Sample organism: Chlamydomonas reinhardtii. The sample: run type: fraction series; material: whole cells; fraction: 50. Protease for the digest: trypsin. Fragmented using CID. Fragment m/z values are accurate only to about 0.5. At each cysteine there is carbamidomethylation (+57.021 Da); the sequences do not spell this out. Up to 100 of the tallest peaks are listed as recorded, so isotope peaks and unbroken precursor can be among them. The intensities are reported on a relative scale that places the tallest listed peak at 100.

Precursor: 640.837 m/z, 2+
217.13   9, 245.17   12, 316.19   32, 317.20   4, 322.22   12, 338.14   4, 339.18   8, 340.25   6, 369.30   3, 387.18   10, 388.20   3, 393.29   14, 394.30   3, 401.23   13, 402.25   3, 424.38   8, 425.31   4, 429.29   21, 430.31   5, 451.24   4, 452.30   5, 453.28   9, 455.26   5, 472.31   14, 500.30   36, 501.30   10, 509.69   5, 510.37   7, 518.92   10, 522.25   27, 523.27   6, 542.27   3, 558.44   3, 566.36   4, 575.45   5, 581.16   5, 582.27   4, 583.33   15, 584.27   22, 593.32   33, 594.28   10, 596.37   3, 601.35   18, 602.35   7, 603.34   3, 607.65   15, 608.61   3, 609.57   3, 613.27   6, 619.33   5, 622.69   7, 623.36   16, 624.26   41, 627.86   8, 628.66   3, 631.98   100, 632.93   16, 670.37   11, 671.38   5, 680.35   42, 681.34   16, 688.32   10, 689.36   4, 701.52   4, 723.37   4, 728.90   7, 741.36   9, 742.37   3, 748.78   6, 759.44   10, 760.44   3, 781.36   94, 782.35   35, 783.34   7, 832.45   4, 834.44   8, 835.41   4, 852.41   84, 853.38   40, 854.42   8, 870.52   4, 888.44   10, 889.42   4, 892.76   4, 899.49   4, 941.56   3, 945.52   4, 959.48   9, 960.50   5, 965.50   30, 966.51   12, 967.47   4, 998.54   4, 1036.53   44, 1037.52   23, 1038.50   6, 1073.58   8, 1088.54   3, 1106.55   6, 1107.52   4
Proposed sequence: MLALATSAEAFR
Confidence in the match: confident
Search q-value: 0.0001
Assignments: {"322.22": "y2 +FR", "393.29": "y3 +A", "522.25": "y4 +E", "593.32": "y5 +A", "680.35": "y6 +S", "781.36": "y7 +T", "852.41": "y8 +A", "965.50": "y9 +L", "1036.53": "y10 +A", "518.92": "y10++", "245.17": "b2 +ML", "316.19": "b3 +A", "429.29": "b4 +L", "500.30": "b5 +A", "601.35": "b6 +T", "688.32": "b7 +S", "759.44": "b8 +A", "888.44": "b9 +E", "959.48": "b10 +A", "1106.55": "b11 +F", "834.44": "y8-H2O", "583.33": "b6-H2O", "670.37": "b7-H2O", "741.36": "b8-H2O", "870.52": "b9-H2O", "941.56": "b10-H2O", "1088.54": "b11-H2O", "217.13": "a2", "401.23": "a4", "472.31": "a5", "631.98": "precursor-H2O++", "394.30": "y3 isotope", "430.31": "b4 isotope", "501.30": "b5 isotope", "523.27": "y4 isotope", "594.28": "y5 isotope", "602.35": "b6 isotope", "671.38": "b7-H2O isotope", "681.34": "y6 isotope", "689.36": "b7 isotope", "742.37": "b8-H2O isotope", "760.44": "b8 isotope", "782.35": "y7 isotope", "853.38": "y8 isotope", "889.42": "b9 isotope", "960.50": "b10 isotope", "966.51": "y9 isotope", "1037.52": "y10 isotope", "1107.52": "b11 isotope"}